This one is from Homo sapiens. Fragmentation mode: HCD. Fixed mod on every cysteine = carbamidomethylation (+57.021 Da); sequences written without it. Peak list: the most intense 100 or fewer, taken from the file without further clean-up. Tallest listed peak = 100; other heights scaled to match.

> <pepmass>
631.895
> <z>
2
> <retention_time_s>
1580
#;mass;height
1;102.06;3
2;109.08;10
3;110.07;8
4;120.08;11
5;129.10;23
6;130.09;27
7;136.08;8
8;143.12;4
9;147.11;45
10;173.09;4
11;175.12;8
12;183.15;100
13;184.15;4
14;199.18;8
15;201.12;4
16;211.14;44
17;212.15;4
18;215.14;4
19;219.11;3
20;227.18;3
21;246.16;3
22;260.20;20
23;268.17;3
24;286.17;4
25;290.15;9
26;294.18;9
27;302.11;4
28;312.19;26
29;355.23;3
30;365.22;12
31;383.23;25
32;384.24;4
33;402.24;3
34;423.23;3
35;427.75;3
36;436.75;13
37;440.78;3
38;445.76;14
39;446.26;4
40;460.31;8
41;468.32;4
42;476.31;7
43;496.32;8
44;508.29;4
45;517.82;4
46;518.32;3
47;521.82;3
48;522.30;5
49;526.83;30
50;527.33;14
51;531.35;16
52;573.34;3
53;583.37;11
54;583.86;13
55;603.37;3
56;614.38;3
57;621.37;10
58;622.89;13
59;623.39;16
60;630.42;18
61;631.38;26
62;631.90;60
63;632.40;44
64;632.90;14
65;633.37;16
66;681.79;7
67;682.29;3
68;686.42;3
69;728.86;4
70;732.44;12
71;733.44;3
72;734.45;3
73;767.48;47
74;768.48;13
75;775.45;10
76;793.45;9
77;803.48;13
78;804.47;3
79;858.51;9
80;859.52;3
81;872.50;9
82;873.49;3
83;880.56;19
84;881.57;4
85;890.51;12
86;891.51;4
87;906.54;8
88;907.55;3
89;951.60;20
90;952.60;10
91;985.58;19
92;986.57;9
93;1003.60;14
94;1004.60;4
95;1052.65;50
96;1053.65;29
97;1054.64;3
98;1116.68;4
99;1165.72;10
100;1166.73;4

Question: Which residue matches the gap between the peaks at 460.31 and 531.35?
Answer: Measured gap 71.04 versus residue mass 71.04: a match to alanine (A).

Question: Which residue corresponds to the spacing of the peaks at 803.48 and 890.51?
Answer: The gap amounts to 87.03; the matching residue is serine (S) at residue mass 87.03.

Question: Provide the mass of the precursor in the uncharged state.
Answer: By the relation M = (m/z − 1.00728) × 2, M is 1261.775 Da.

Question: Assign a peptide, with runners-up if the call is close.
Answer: PLTALHVASLIK (prob. 99%)

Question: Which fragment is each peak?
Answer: 183.15 a2, 631.90 precursor 2+, 1052.65 y10, 767.48 y7, 147.11 y1, 632.40 precursor 2+ 13C, 211.14 b2, 526.83 y10 2+, 1053.65 y10 13C, 130.09 y1-NH3, 312.19 b3, 383.23 b4, 129.10 y1-H2O, 951.60 y9, 260.20 y2, 880.56 y8, 985.58 b10-H2O, 531.35 y5, 623.39 precursor-NH3 2+, 445.76 b9 2+, 527.33 y10 2+ 13C, 1003.60 b10, 632.90 precursor 2+ 13C2, 436.75 b9-H2O 2+, 768.48 y7 13C, 583.86 y11 2+ 13C, 622.89 precursor-H2O 2+, 803.48 b8, 365.22 b4-H2O, 890.51 b9, 732.44 b7, 583.37 y11 2+, 1165.72 y11, 952.60 y9 13C, 294.18 b3-H2O, 872.50 b9-H2O, 199.18 LI-CO internal, 496.32 b5, 460.31 y4, 110.07 immonium H, 476.31 y9 2+, 1116.68 b11, 212.15 b2 13C, 881.57 y8 13C, 384.24 y7 2+, 468.32 a5, 184.15 a2 13C, 1166.73 y11 13C, 215.14 LT internal, 1004.60 b10 13C, 201.12 SL internal, 286.17 LTA internal, 517.82 y10-H2O 2+, 446.26 b9 2+ 13C, 891.51 b9 13C, 173.09 TA internal, 1054.64 y10 13C2, 268.17 LTA-H2O internal, 402.24 b8 2+, 355.23 a4, 440.78 y8 2+, 227.18 LI internal, 423.23 TALH internal, 804.47 b8 13C, 518.32 y10-H2O 2+ 13C

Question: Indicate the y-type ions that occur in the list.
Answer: y1, y2, y4, y5, y7, y8, y9, y10 and y11.

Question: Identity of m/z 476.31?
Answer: The peak at m/z 476.31 is the ion y9 2+, which here means the last 9 residues (ALHVASLIK), charge 2+.

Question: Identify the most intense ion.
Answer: The peak at m/z 183.15 is the ion a2, which here means the first 2 residues (PL), charge 1+, minus CO.